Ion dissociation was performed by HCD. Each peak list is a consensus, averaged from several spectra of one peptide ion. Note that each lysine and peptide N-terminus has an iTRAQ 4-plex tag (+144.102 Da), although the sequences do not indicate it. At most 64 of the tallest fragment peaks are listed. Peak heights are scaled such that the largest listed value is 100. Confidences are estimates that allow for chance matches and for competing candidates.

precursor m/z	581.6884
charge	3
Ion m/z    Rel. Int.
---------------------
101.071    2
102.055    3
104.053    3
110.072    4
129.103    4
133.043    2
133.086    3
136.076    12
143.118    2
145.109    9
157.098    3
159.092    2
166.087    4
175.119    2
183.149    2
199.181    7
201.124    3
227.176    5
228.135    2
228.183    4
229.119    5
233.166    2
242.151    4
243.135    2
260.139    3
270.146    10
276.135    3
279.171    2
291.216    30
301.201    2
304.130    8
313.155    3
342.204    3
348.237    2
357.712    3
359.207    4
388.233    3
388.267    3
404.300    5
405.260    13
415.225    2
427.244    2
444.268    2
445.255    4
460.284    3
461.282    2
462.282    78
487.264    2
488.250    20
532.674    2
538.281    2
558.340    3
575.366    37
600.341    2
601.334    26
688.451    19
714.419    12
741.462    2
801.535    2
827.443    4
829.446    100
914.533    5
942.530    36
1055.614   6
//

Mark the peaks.
291.216,y1 +K
405.260,y2 +N
462.282,y3 +G
575.366,y4 +L
688.451,y5 +I
801.535,y6 +I
260.139,b1 +D
359.207,b2 +V
488.250,b3 +E
601.334,b4 +L
714.419,b5 +L
829.446,b6 +D
942.530,b7 +L
1055.614,b8 +I
388.233,y2-NH3
444.268,y3-H2O
445.255,y3-NH3
558.340,y4-NH3
914.533,a7
199.181,int(LL-CO)
201.124,int(VE-CO)
227.176,int(LL)
229.119,int(VE)
243.135,int(EL)
342.204,int(VEL)
102.055,E immonium
145.109,cleaved tag

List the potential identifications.
1. DVELLDLIILGNK [0.99]

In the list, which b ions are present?
b1, b2, b3, b4, b5, b6, b7 and b8.

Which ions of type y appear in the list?
y1, y2, y3, y4, y5 and y6.